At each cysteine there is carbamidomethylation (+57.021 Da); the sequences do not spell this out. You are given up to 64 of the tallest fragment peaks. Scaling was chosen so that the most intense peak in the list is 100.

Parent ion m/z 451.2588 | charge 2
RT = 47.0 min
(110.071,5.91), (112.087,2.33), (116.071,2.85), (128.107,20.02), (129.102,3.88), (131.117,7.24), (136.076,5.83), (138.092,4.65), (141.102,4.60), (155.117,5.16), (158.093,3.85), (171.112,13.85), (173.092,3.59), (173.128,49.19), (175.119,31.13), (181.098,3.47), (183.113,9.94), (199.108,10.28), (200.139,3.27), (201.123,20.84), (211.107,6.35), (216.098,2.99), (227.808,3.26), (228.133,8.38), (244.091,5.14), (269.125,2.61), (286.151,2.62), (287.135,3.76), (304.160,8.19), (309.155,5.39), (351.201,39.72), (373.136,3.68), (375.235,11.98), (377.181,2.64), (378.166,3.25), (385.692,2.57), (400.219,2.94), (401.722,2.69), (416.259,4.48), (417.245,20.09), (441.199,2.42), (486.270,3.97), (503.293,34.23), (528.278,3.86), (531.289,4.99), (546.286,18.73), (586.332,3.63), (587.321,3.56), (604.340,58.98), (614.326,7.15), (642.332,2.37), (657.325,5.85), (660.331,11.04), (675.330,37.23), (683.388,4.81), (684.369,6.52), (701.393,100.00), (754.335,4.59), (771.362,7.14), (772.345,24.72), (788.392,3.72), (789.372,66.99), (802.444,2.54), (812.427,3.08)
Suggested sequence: VTPTQSLR - 0.99
PTMs: none
Chemical formula: C38H68N12O13
Theoretical neutral mass: 900.5029 Da
Intensity explained: 54%
Bond coverage: 6 of 7
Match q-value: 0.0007
Observed mass: 900.503 Da
Peak labels: 175.119 is y1, 375.235 is y3, 503.293 is y4, 604.340 is y5, 701.393 is y6, 351.201 is y6 2+, 802.444 is y7, 401.722 is y7 2+, 201.123 is b2, 158.093 is y1-NH3, 486.270 is y4-NH3, 586.332 is y5-H2O, 683.388 is y6-H2O, 684.369 is y6-NH3, 183.113 is b2-H2O, 173.128 is a2, 171.112 is internal TP-CO, 181.098 is internal TP-H2O, 199.108 is internal TP, 216.098 is internal QS, 112.087 is immonium R-NH3

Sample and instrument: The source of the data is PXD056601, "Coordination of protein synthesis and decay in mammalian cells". organism=Mus musculus. Digestion was done with trypsin. Precursors were fragmented using HCD; instrument: Orbitrap Exploris 480.